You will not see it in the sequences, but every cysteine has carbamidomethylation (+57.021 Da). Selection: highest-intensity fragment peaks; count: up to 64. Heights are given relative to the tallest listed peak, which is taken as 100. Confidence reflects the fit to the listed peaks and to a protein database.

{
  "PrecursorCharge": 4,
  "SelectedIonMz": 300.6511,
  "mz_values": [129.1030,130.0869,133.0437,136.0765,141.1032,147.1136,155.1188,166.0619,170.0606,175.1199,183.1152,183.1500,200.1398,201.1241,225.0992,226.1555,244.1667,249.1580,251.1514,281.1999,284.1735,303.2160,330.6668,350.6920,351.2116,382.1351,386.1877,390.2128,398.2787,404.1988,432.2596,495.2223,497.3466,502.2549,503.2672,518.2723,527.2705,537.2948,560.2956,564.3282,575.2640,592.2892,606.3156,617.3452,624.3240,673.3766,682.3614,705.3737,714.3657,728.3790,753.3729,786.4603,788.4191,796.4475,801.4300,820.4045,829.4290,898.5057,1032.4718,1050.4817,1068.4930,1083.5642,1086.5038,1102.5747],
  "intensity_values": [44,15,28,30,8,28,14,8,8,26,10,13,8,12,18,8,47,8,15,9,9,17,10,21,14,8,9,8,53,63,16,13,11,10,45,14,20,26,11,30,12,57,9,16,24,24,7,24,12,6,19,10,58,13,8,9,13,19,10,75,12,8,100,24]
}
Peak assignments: 175.1199 = y(1), 303.2160 = y(2), 432.2596 = y(3), 592.2892 = y(4), 705.3737 = y(5), 820.4045 = y(6), 1086.5038 = y(8), 251.1514 = b(2), 495.2223 = b(4), 575.2640 = y(4)-NH3, 1068.4930 = y(8)-H2O, 382.1351 = internal HED, 133.0437 = imm(C(cam))
Plausible peptides:
#1 LHEDLCEKR	very strong
Mods: only the fixed ones; Chemical formula: C49H82N16O17S; Error: -1.0 ppm; Matched intensity: 25%; Species: Homo sapiens; Observed mass: 1198.575 Da

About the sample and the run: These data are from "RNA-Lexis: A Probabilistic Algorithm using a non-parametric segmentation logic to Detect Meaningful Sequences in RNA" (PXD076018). In terms of species, the sample is from Homo sapiens. Protease used: trypsin. The instrument in this experiment was Orbitrap Exploris 480. These are deconvoluted peaks, so an ion of higher charge, the precursor included, can appear at its 1+ m/z.